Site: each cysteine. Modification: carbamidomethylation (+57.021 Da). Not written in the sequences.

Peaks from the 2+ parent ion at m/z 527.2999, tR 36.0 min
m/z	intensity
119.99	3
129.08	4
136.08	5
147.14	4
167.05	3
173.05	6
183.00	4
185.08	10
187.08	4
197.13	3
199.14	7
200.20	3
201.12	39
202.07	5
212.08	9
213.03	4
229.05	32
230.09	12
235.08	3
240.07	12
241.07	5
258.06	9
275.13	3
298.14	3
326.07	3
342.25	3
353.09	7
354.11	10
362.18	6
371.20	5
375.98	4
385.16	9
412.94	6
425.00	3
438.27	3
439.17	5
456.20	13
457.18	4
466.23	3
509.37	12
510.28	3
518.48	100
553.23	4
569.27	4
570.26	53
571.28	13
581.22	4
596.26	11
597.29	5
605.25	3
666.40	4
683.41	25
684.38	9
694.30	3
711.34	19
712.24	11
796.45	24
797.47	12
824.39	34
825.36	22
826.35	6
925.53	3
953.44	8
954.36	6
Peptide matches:
1) QELINASIR(+10) - 0.99
PTMs: a heavy SILAC label on R9 | Precursor error: -0.1 ppm | Cleavages seen: 8 of 8 | From protein: Acetyl-CoA carboxylase (ACC1, Q00955) | Protein positions: 1251-1259 | Neutral mass: 1052.585 Da
Annotation: y(1) 185.08 | y(2) 298.14 | y(3) 385.16 | y(4) 456.20 | y(4)^2 229.05 | y(5) 570.26 | y(6) 683.41 | y(6)^2 342.25 | y(7) 796.45 | y(8) 925.53 | b(2) 258.06 | b(3) 371.20 | y(1)-H2O 167.05 | y(4)-H2O 438.27 | y(4)-NH3 439.17 | y(5)-NH3 553.23 | y(6)-NH3 666.40 | b(2)-H2O 240.07 | b(3)-H2O 353.09 | b(3)-NH3 354.11 | b(4)-H2O 466.23 | b(5)-NH3 581.22 | precursor-H2O^2 518.48 | y(4)+i 457.18 | y(5)+i 571.28 | y(6)+i 684.38 | y(7)+i 797.47

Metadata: Sampled organism(s): Saccharomyces cerevisiae. Protease: trypsin. Run on Orbitrap Fusion, fragmented with HCD. Fragment masses are of low resolution, good to about 0.5 m/z.